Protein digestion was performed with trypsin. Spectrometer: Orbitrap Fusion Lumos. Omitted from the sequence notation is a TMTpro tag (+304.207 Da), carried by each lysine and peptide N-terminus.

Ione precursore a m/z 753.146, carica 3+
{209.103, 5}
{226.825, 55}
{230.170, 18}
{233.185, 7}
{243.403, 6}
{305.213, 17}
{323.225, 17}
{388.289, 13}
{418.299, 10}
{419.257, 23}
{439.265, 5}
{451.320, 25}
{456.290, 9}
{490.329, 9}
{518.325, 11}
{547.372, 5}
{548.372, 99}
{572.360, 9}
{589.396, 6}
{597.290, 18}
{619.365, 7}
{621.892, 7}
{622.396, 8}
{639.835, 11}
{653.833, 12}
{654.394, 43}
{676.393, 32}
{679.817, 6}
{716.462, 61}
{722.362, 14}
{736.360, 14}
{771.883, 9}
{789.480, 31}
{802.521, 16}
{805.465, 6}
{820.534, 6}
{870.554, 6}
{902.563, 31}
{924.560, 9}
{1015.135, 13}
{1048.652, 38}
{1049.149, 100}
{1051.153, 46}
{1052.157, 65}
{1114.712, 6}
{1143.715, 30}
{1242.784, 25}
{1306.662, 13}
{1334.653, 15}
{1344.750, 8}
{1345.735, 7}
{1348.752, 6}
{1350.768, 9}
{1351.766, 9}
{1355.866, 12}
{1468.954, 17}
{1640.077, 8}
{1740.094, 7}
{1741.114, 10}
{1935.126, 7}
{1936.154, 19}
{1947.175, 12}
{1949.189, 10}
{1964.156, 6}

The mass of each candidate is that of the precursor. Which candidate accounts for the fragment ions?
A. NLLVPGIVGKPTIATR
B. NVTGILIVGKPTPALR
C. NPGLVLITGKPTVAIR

Choice B, NVTGILIVGKPTPALR. Matched b and y ion counts: 1 for A, 18 for B and 1 for C.

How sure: very strong, 99%
Identified fragments: {"305.213": "cleaved tag", "419.257": "b1", "439.265": "y4-NH3", "456.290": "y4", "490.329": "a2", "518.325": "b2", "572.360": "y8 2+", "589.396": "int(VGK)", "619.365": "b3", "621.892": "y9 2+", "622.396": "y9 2+ 13C", "654.394": "y6", "676.393": "b4", "789.480": "b5", "802.521": "b10 2+", "870.554": "y14 2+", "902.563": "b6", "1114.712": "b8", "1143.715": "y8", "1242.784": "y9", "1355.866": "y10", "1468.954": "y11", "1740.094": "y14"}